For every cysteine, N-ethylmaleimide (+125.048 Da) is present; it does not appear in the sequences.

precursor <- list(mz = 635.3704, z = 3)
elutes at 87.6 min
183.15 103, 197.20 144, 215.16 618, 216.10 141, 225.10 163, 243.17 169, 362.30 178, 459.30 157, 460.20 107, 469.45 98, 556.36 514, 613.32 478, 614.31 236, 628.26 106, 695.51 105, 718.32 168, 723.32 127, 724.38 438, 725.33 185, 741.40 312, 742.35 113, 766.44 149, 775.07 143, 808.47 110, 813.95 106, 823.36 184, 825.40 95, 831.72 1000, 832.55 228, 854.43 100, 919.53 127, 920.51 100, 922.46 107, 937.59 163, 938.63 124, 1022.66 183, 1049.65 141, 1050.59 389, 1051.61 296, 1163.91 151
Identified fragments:
- a2, 215.16
- b2-H2O, 225.10
- b2, 243.17
- y4, 362.30
- y5, 459.30
- b8++, 469.45
- y6, 556.36
- y7, 613.32
- y7 isotope, 614.31
- b13++ or y8-H2O, 723.32
- y8-NH3, 724.38
- y8-NH3 isotope, 725.33
- y8, 741.40
- y8 isotope, 742.35
- y15++, 775.07
- y16++, 831.72
- y9, 854.43
- b8-H2O, 919.53
- b8, 937.59
- b8 isotope, 938.63
- b9, 1050.59
- b9 isotope, 1051.61
Top candidate: [Acetyl]-TVLQRPLSLIQGPPGTGK 80%; something unlisted 20%
Measured neutral mass: 1903.089 Da

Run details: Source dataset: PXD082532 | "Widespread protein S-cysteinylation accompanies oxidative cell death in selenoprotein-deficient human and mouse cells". Species listed for the study: Homo sapiens and Mus musculus. Experimental condition: extract: in-gel tryptic digest. Protease for the digest: trypsin. Instrument and fragmentation method: Orbitrap Fusion Lumos, HCD. The fragment scans are low resolution (about ±0.5 m/z).